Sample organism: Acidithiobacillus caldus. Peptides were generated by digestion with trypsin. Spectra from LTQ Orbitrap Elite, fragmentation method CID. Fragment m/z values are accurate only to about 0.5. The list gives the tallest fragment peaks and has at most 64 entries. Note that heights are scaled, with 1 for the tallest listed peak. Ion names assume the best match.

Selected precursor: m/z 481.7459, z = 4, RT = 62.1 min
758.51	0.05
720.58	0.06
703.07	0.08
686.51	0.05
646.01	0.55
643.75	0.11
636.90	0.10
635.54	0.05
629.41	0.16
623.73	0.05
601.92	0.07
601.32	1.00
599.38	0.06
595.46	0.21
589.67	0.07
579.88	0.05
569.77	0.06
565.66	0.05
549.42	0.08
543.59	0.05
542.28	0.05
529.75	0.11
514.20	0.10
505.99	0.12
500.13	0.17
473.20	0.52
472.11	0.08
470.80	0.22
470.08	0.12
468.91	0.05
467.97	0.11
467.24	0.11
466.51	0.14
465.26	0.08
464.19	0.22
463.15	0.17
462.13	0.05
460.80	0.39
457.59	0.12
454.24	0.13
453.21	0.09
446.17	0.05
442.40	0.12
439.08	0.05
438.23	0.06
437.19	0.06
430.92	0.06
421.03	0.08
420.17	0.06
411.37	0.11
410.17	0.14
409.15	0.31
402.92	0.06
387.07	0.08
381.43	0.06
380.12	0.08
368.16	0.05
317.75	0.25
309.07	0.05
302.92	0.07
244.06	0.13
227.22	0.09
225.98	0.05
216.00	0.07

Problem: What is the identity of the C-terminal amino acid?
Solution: Residue: arginine (R).

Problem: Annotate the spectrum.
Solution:
m/z 409.15: y3+
m/z 317.75: y5++
m/z 514.20: y12+++
m/z 500.13: b4+
m/z 595.46: b9++
m/z 646.01: b10++
m/z 244.06: y2-H2O+
m/z 636.90: b10-H2O++

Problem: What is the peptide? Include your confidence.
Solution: {"RMPDYIHYITPQFSR": "probable"}

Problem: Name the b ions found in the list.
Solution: b4, b9 and b10.

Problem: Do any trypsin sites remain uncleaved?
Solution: The number of missed sites is 1: after R1.